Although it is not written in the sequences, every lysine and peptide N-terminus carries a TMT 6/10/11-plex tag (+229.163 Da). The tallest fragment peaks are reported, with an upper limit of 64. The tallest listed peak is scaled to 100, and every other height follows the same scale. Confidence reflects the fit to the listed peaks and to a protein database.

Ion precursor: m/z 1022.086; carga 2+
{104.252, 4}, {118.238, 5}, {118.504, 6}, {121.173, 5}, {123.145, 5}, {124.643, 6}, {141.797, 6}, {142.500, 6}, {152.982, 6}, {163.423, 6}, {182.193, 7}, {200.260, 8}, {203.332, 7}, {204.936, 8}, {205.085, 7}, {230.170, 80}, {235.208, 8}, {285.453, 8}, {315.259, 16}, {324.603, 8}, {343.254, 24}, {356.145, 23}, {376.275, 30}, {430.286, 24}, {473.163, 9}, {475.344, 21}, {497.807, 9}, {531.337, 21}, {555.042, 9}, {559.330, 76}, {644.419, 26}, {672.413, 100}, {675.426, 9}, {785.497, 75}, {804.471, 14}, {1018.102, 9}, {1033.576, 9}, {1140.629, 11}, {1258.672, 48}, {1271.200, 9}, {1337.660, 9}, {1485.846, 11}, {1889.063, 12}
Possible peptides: {"LSELLPEEVEAEVK": "99%"}
Mods: only the fixed ones
Elemental formula: C86[13C]8H157N17[15N]2O30
Share of listed intensity explained: 75%
Cleavages seen: 10 of 13
Precursor neutral mass: 2042.157 Da
Order not fixed by the main ion series: P6-E8, A11-E12
Assigned peaks:
{104.252, 4} unknown, {118.238, 5} unknown, {118.504, 6} unknown, {121.173, 5} unknown, {123.145, 5} unknown, {124.643, 6} unknown, {141.797, 6} unknown, {142.500, 6} unknown, {152.982, 6} unknown, {163.423, 6} unknown, {182.193, 7} unknown, {200.260, 8} unknown, {203.332, 7} unknown, {204.936, 8} unknown, {205.085, 7} unknown, {230.170, 80} whole tag, {235.208, 8} unknown, {285.453, 8} unknown, {315.259, 16} a1, {324.603, 8} unknown, {343.254, 24} b1, {356.145, 23} internal-PEE, {376.275, 30} y1, {430.286, 24} b2, {473.163, 9} unknown, {475.344, 21} y2, {497.807, 9} unknown, {531.337, 21} a3, {555.042, 9} unknown, {559.330, 76} b3, {644.419, 26} a4, {672.413, 100} b4, {675.426, 9} y4, {785.497, 75} b5, {804.471, 14} y5, {1018.102, 9} unknown, {1033.576, 9} unknown, {1140.629, 11} b8, {1258.672, 48} y9, {1271.200, 9} unknown, {1337.660, 9} unknown, {1485.846, 11} unknown, {1889.063, 12} unknown

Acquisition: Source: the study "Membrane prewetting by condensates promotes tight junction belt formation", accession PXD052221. The sample was sourced from Canis lupus familiaris. Recorded for this sample: strain: MDCK-II. Digestion protease: trypsin. The mass spectrometer used for acquisition was Orbitrap Fusion Lumos.